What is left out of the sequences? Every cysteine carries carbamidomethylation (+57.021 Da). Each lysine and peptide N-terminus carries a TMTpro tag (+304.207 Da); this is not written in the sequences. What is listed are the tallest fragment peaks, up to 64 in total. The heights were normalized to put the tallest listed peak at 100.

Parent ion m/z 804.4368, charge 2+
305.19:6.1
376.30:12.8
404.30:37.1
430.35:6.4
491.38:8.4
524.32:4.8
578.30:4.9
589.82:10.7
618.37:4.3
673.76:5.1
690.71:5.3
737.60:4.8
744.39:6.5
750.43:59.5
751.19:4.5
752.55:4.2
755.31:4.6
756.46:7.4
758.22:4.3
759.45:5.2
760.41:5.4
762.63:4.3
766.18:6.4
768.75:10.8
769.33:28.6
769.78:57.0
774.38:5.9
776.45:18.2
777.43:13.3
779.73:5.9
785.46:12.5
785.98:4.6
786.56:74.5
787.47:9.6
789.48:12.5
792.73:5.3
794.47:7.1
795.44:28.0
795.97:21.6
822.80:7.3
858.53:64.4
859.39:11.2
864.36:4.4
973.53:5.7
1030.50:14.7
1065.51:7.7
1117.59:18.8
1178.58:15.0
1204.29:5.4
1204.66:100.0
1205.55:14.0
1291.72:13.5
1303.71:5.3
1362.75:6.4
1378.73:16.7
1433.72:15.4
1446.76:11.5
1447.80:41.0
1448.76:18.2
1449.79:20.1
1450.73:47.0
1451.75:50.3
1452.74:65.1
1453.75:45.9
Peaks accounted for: 1204.66 y(12), 858.53 y(8), 750.43 b(5), 404.30 b(1), 795.44 p-18^2, 1117.59 y(11), 1433.72 b(12), 1178.58 b(9), 1030.50 y(10), 1205.55 y(12) iso1, 1291.72 b(10), 376.30 a(1), 859.39 y(8) iso1, 491.38 b(2), 1065.51 b(8), 744.39 y(7), 430.35 y(4), 1362.75 b(11), 973.53 y(9), 578.30 b(3), 864.36 b(6), 618.37 b(4)-17
Proposed sequence: VSSGDNSNIIAAR
Confidence: very strong
Modified residues: only the fixed ones | Precursor mass error: -0.6 ppm | Intensity explained: 39% | Cleavages seen: 11 of 12 | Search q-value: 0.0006 | Neutral mass: 1606.859 Da | Termini: one end was not made by the enzyme | Residues whose order the peaks leave open: S7-N8

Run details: Origin (species): Streptomyces formicae. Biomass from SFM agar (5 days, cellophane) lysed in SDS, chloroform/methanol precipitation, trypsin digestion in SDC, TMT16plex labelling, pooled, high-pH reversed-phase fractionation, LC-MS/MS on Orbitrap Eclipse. Sample details: material: whole-cell biomass; medium: SFM agar; time: 5 days growth. Cleaved with trypsin. The instrument was Orbitrap Eclipse, and the fragmentation method was CID. Low-resolution MS/MS; allow 0.5 m/z on fragment masses.